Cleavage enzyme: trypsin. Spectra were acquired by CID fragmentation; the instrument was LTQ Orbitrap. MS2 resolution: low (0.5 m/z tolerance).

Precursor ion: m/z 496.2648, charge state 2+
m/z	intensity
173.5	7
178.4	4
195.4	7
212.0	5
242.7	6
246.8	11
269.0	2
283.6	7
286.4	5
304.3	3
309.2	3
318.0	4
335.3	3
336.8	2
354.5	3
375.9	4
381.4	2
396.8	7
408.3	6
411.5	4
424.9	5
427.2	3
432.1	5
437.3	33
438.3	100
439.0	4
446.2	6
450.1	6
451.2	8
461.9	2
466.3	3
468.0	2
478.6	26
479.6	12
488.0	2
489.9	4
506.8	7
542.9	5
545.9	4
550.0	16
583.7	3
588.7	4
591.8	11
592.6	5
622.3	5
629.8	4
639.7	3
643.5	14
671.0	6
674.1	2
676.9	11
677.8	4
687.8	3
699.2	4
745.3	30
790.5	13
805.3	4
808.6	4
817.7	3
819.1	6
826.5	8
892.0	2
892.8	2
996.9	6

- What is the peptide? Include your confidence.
  VFAQLEER
ID confidence: near certain

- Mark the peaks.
  b2 = 246.8, y2 = 304.3, b3 = 318.0, b4 = 446.2, y6 = 745.3

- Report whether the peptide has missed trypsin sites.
  None.